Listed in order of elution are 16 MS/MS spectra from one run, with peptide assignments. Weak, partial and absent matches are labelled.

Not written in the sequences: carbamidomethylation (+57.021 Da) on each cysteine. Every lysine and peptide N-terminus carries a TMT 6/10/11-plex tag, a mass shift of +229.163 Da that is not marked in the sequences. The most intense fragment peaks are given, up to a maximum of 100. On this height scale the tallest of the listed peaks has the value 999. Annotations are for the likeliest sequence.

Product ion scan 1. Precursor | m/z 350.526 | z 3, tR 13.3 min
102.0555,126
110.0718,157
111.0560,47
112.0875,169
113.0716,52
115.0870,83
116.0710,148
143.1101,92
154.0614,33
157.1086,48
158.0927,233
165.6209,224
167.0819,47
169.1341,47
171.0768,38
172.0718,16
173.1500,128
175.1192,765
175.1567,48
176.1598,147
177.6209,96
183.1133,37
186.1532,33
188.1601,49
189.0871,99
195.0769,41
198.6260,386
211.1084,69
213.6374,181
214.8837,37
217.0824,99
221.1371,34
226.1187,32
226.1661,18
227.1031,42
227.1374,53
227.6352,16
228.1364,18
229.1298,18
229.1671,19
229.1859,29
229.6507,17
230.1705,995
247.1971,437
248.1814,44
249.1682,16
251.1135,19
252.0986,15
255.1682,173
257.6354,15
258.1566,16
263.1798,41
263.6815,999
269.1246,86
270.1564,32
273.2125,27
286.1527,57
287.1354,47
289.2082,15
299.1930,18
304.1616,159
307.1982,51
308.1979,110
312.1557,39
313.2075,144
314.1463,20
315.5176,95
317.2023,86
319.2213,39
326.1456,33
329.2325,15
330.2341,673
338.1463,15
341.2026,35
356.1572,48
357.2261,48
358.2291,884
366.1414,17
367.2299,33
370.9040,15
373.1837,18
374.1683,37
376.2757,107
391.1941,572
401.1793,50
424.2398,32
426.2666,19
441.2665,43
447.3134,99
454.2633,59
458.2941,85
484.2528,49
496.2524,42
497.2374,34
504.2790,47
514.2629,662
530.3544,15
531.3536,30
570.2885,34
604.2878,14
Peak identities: no ion series assigned
Best candidate: no reliable match

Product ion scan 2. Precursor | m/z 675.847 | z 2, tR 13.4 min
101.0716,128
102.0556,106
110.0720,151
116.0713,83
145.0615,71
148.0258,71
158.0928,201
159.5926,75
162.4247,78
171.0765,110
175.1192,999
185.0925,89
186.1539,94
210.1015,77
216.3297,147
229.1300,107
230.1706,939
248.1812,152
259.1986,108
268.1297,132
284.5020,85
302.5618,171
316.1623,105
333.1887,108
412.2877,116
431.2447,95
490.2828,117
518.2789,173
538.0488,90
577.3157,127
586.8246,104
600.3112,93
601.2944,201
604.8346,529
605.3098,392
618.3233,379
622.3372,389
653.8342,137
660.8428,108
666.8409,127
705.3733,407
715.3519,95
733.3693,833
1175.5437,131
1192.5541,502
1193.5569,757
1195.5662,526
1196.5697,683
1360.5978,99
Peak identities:
175.12 y1
333.19 y3
618.32 y6
431.24 b3
518.28 b4
605.31 b5
733.37 b6
158.09 y1-NH3
229.13 y2-NH3
316.16 y3-NH3
600.31 y6-H2O
601.29 y6-NH3
715.35 b6-H2O
259.20 a1
490.28 a4
577.32 a5
705.37 a6
666.84 precursor-H2O++
101.07 imm Q
230.17 tag ion
Best candidate: GGSSSQPSTSAR
Probability correct: 90%
Calculated mass: 1349.6738 Da
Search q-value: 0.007
Protein match: E3 ubiquitin-protein ligase UHRF2 (Uhrf2, Q7TMI3)
Organism: Mus musculus

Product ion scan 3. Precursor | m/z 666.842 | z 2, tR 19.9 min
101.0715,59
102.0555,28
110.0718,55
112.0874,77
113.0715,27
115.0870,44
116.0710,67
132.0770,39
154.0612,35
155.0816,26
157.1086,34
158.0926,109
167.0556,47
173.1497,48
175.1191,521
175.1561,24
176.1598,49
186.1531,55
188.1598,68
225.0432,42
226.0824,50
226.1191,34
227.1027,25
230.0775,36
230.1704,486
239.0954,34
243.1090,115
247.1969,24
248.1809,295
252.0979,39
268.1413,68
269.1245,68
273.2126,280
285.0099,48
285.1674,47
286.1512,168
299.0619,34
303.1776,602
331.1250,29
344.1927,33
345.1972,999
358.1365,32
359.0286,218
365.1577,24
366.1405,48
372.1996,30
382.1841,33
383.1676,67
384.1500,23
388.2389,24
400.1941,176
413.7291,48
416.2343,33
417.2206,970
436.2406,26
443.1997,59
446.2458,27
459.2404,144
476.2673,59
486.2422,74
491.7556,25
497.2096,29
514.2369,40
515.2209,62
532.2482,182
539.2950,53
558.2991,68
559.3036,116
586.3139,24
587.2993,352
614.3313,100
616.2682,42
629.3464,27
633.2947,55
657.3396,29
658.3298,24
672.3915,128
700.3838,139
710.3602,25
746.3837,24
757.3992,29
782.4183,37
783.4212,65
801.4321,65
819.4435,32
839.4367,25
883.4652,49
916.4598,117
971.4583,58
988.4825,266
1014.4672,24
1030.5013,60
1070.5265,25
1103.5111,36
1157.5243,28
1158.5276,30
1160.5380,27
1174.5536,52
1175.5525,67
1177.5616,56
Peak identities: no ion series assigned
Best candidate: none found

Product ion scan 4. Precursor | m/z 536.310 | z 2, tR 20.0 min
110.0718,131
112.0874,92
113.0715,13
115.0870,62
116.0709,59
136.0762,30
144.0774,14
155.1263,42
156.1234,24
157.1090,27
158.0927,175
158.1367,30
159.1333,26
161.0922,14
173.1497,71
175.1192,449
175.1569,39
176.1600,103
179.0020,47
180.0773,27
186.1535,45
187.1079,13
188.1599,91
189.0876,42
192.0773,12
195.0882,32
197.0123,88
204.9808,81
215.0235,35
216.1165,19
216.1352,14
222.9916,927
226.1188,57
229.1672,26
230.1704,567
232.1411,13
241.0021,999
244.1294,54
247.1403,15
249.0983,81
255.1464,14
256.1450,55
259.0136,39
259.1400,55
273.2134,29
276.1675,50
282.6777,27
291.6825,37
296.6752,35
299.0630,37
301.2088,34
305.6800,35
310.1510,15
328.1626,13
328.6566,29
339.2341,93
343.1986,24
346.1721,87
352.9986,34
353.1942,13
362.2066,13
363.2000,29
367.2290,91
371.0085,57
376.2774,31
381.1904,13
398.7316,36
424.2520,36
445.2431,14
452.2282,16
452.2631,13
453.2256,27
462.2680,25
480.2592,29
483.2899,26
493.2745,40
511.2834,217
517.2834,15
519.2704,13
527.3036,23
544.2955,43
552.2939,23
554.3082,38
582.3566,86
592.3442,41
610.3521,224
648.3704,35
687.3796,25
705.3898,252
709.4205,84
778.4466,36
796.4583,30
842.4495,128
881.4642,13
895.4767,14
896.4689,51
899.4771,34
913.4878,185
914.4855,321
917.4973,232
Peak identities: no ion series assigned
Best candidate: unassigned

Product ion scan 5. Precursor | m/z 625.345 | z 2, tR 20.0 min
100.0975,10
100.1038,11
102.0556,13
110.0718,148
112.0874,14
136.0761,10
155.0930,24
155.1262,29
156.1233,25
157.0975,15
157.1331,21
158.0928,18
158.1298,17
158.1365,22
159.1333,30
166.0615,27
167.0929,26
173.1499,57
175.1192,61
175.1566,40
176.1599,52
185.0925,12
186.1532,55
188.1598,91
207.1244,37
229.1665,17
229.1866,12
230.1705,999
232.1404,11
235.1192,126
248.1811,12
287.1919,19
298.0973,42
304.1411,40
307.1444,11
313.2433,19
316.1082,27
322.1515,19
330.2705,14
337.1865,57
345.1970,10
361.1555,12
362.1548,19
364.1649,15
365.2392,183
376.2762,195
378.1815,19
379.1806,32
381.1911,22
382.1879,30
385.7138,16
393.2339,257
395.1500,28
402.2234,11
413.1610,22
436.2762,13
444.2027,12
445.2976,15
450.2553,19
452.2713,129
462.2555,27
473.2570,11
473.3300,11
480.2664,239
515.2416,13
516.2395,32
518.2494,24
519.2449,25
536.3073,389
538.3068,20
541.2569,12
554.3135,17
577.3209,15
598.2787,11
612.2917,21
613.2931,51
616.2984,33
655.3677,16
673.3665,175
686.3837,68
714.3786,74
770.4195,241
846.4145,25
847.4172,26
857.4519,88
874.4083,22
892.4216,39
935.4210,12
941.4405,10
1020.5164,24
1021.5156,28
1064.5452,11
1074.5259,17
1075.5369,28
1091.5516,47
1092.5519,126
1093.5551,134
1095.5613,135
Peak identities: no ion series assigned
Best candidate: unassigned

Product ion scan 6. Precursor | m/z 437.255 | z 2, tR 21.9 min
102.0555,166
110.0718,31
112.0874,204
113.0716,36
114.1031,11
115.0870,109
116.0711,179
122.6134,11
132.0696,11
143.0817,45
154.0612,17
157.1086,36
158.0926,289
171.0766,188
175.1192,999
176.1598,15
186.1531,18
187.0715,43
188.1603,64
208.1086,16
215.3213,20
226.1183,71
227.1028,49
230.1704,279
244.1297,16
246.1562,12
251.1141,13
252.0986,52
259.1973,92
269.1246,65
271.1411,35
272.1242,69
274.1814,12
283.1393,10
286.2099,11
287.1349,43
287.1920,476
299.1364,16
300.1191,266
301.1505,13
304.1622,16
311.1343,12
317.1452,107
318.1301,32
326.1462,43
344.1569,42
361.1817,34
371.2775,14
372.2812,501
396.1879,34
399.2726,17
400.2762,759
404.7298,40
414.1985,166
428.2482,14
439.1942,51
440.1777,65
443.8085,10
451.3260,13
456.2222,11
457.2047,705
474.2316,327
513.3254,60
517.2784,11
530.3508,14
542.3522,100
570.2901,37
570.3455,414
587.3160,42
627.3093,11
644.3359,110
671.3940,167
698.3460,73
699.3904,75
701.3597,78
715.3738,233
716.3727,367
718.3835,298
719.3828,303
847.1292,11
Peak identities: no ion series assigned
Best candidate: unassigned

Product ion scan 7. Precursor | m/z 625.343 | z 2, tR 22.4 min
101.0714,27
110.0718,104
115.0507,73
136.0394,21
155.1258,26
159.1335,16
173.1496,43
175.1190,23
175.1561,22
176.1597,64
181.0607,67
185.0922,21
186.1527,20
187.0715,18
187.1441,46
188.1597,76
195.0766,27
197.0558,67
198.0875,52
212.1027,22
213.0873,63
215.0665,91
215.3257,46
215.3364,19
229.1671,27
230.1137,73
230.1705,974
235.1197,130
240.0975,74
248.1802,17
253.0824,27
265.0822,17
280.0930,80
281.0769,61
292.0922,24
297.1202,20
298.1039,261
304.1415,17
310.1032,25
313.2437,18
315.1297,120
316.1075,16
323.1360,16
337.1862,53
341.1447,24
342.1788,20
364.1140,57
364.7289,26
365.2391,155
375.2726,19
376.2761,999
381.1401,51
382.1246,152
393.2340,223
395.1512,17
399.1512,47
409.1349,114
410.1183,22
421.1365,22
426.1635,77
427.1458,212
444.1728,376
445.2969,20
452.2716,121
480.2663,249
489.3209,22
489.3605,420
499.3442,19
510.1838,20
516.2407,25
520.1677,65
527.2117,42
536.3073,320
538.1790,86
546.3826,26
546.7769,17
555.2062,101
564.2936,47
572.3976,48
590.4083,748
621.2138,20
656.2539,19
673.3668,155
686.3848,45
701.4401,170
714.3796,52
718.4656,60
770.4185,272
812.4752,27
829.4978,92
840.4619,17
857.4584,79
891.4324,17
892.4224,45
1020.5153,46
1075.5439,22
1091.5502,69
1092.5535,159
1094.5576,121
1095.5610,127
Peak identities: no ion series assigned
Best candidate: unassigned

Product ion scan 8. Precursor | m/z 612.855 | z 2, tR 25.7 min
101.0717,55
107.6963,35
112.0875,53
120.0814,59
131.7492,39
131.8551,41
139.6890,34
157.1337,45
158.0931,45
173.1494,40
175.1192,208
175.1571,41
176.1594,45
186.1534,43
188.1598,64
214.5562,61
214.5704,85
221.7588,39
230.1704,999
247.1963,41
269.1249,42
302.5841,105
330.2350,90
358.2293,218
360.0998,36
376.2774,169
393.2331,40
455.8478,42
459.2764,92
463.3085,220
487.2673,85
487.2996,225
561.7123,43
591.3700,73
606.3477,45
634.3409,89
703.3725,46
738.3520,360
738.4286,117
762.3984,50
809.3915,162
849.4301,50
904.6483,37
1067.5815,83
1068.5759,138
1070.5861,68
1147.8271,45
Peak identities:
376.28 y1
463.31 y2
591.37 y3
634.34 b4
762.40 b5
849.43 b6
606.35 a4
101.07 imm Q
230.17 tag ion
Best candidate: LSM(ox)GQSK
Probability correct: 25%
Not ruled out: other (confidence 75%)
Probable co-eluting peptide: YETDAIQR/2 at m/z 612.82, with y1 175.12, y4 487.30, y6 703.37, b4 738.35, b5 809.39

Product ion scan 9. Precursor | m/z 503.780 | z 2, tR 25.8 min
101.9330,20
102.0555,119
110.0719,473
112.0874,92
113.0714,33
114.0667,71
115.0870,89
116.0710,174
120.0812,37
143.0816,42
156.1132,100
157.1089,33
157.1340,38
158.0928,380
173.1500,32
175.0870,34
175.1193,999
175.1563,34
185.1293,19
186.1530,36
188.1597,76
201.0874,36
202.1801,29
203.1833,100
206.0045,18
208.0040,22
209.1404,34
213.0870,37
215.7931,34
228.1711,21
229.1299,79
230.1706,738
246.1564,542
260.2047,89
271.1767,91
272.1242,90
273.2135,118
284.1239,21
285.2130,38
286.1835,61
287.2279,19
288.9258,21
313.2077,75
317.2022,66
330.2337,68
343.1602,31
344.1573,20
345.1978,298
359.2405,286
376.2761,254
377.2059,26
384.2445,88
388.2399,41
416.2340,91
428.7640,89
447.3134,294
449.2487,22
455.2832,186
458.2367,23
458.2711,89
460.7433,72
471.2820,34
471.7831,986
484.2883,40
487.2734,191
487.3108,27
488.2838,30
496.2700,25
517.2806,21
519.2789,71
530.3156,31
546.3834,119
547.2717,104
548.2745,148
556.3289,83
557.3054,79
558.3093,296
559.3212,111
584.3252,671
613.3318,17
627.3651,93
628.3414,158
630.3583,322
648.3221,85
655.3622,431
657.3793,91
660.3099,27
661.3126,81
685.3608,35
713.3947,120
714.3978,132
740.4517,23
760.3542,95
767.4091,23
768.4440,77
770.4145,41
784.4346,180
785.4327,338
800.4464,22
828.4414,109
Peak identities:
175.12 y1
246.16 y2
359.24 y3
488.28 y4
559.32 y5
630.36 y6
377.21 b1
519.28 b3
648.32 b4
157.11 y1-H2O
158.09 y1-NH3
229.13 y2-NH3
613.33 y6-NH3
384.24 b2-CH4SO
455.28 b3-CH4SO
584.33 b4-CH4SO
768.44 b6-CH4SO
471.78 precursor-CH4SO++
272.12 int. AAE
102.06 imm E
112.09 imm R-NH3
230.17 tag ion
Best candidate: M(ox)AAELAR
Probability correct: 75%
Not ruled out: other (confidence 25%)
Probable co-eluting peptide: DAAAVGNHVAK/3 at m/z 504.30, with y1 376.28, b2 416.23, y2 447.31, b3 487.27, y3 546.38, b4 558.31, b5 657.38, b6 714.40, b7 828.44

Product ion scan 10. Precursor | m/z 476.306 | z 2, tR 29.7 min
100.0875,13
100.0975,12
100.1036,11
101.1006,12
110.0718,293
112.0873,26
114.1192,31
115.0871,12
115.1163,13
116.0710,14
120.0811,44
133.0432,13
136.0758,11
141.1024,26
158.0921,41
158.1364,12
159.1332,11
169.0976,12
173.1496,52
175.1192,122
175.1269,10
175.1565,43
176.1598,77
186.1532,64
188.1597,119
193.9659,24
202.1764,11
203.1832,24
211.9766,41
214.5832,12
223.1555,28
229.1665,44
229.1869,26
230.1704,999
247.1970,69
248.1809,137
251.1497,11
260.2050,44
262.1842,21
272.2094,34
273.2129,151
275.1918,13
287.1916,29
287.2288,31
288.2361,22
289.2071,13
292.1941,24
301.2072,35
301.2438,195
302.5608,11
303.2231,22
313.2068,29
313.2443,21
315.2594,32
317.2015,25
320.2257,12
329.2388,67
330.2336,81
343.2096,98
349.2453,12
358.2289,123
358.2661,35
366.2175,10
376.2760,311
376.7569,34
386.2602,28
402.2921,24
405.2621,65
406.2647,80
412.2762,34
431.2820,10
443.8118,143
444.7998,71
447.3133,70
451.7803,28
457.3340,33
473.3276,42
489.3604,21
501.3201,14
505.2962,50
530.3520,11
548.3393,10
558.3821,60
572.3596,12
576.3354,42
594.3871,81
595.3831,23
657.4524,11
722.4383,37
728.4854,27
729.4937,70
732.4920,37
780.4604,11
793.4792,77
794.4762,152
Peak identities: no ion series assigned
Best candidate: no reliable match

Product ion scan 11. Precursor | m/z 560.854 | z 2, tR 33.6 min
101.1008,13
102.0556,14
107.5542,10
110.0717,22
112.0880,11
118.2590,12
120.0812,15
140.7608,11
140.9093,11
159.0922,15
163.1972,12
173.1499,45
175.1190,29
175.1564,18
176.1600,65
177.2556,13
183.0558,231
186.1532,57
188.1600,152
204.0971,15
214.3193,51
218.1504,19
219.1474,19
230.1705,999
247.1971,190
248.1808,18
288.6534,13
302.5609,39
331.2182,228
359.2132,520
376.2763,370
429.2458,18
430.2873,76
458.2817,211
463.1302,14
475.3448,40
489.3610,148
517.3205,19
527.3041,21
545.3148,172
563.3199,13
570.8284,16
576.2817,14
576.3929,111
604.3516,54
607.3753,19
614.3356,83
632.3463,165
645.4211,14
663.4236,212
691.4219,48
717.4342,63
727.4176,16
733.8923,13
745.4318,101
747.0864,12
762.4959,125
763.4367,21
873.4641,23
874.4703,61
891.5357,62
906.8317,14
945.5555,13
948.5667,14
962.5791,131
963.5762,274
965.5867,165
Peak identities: no ion series assigned
Best candidate: not identified

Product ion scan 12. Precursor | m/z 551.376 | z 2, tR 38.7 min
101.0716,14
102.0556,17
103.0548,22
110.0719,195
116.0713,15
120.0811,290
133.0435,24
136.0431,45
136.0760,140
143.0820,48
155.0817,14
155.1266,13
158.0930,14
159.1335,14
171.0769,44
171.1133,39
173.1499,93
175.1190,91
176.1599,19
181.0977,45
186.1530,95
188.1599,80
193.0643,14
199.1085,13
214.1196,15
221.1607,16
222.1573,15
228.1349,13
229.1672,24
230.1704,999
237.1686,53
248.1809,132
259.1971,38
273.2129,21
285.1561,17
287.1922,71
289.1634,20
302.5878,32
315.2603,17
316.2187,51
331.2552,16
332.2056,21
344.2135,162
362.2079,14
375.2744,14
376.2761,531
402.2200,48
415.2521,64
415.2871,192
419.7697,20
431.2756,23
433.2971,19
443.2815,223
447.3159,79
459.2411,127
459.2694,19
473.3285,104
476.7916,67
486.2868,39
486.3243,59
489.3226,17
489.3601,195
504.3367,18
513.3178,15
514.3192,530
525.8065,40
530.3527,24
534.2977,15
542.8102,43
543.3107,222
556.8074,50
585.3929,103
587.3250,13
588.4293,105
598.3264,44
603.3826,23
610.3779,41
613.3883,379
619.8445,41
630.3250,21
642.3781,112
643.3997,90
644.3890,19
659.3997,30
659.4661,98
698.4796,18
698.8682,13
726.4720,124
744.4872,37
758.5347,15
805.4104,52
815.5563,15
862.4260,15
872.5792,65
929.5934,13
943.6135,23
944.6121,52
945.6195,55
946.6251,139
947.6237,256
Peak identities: no ion series assigned
Best candidate: unknown

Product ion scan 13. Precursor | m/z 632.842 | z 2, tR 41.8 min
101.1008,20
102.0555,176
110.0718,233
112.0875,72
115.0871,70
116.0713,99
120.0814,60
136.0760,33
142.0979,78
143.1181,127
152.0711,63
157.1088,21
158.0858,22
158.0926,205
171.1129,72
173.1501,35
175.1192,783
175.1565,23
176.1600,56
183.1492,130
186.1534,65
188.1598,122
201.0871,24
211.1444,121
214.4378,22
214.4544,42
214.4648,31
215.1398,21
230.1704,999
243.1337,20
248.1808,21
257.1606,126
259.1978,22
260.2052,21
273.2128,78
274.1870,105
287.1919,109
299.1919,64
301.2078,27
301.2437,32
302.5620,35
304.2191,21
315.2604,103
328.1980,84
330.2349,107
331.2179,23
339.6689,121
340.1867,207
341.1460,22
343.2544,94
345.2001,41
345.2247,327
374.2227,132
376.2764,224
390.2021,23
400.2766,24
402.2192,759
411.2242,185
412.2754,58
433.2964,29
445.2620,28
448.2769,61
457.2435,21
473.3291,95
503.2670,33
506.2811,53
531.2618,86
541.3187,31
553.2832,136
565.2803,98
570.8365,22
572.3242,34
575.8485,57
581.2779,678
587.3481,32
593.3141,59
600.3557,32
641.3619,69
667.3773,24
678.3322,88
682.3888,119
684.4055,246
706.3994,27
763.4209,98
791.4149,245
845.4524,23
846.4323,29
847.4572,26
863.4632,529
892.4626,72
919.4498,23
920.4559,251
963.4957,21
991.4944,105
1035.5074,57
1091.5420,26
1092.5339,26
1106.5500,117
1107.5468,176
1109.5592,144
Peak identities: no ion series assigned
Best candidate: no reliable match

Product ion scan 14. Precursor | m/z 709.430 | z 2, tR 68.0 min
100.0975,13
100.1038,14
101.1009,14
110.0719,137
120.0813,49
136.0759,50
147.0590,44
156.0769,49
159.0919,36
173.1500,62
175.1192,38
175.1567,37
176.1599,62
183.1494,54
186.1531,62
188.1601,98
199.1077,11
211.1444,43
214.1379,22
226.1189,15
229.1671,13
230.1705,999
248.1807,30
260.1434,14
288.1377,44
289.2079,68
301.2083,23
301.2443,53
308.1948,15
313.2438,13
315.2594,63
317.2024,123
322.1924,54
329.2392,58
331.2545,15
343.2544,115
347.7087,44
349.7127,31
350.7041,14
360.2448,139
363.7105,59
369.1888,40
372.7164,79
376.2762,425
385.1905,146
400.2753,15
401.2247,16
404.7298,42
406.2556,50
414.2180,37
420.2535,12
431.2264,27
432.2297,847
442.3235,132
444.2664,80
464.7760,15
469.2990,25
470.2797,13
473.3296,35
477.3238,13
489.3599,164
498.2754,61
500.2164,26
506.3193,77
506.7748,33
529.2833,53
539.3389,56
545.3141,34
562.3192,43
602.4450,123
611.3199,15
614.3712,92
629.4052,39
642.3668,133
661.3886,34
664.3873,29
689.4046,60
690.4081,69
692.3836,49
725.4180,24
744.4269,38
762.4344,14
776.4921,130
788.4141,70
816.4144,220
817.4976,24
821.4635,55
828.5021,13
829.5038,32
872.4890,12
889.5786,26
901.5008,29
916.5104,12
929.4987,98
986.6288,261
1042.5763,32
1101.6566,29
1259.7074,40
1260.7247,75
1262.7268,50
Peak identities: no ion series assigned
Best candidate: no reliable match

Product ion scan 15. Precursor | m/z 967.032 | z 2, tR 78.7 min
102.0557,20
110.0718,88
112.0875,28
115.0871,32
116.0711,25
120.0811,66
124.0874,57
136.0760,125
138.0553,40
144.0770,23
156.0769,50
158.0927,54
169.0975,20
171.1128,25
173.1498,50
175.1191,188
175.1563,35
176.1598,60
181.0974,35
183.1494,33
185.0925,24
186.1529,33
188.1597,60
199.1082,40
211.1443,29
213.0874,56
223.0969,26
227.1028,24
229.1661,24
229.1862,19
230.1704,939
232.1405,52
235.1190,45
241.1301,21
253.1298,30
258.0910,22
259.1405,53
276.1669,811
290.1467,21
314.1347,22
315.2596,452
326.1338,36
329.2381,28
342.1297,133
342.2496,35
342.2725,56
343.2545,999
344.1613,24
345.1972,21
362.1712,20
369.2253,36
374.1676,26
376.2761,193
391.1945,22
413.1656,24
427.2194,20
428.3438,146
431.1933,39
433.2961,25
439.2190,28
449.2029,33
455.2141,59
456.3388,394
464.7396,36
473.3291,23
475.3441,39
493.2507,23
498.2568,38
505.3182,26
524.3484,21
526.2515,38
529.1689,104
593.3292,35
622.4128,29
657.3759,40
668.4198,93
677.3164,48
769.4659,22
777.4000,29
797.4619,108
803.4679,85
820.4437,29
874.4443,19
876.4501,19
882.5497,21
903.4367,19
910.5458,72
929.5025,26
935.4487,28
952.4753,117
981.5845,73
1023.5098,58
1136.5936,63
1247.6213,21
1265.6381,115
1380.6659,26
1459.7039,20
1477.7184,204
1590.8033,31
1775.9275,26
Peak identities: no ion series assigned
Best candidate: unidentified

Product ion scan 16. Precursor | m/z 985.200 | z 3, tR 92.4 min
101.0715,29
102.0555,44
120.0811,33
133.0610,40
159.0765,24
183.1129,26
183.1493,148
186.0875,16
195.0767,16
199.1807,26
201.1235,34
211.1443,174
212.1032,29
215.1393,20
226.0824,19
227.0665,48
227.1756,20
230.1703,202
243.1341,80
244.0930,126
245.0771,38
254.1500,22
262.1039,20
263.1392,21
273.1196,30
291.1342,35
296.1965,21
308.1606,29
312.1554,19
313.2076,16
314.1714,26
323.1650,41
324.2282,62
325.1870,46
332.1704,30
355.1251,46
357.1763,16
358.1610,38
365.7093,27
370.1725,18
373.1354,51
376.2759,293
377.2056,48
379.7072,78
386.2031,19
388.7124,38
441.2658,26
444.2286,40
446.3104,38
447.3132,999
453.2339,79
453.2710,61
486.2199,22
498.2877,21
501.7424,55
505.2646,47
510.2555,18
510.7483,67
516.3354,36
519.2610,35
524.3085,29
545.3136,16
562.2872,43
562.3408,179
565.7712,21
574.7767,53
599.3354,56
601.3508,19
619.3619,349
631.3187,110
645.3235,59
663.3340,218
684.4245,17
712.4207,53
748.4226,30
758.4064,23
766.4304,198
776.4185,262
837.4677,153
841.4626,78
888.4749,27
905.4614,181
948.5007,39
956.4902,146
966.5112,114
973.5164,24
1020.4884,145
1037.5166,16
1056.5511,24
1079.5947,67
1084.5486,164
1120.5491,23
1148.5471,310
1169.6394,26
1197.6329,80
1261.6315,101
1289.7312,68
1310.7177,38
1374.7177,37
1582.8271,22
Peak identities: no ion series assigned
Best candidate: no peptide assigned

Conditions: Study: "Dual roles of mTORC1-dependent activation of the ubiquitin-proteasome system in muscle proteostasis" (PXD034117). The sample was sourced from Mus musculus. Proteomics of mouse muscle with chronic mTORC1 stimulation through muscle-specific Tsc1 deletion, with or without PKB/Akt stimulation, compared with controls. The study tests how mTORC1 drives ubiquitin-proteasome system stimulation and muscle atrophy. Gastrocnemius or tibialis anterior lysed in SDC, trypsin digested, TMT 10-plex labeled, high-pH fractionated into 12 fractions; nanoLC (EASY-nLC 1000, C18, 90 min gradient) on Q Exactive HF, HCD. Sample conditions: material: skeletal muscle. The digest was prepared with trypsin. Tandem mass spectra were obtained on Q Exactive HF.